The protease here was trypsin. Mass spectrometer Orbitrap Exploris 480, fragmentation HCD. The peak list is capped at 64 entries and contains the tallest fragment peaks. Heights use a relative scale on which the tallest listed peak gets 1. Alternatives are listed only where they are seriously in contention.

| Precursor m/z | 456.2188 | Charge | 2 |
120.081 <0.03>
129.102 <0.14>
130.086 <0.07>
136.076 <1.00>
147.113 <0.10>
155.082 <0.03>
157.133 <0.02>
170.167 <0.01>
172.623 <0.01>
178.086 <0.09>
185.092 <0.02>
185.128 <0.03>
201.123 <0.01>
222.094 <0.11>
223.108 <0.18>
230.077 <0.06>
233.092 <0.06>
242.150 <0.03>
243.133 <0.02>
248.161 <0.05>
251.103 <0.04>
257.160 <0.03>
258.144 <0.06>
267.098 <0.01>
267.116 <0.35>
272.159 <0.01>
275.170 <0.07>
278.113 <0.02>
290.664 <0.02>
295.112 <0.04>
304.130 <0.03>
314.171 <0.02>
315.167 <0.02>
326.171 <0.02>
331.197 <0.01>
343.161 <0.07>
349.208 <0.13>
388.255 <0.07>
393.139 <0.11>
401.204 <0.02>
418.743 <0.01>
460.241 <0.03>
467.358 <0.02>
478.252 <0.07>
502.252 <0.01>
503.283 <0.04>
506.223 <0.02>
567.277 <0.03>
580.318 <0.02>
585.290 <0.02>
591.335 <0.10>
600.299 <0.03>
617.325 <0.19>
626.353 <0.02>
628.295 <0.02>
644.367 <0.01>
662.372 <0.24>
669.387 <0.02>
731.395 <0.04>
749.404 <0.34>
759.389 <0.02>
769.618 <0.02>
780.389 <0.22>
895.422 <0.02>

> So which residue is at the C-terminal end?
The residue is lysine (K).

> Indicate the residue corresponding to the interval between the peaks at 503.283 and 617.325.
The step is 114.042; asparagine (N) has residue mass 114.043 and matches it.

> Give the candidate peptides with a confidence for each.
MYNDLQK [confident, 99%]

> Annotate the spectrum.
147.113 y1
275.170 y2
388.255 y3
503.283 y4
617.325 y5
780.389 y6
295.112 b2
129.102 y1-H2O
130.086 y1-NH3
257.160 y2-H2O
258.144 y2-NH3
600.299 y5-NH3
267.116 a2
230.077 internal ND
242.150 internal LQ
278.113 internal YN
343.161 internal NDL
393.139 internal YND
506.223 internal YNDL
136.076 imm(Y)

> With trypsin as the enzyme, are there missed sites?
Missed sites: 0.

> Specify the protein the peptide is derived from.
Histone-lysine N-methyltransferase 2C-like (LOC113500809, A0A7E5W9Z4), residues 1837 to 1843.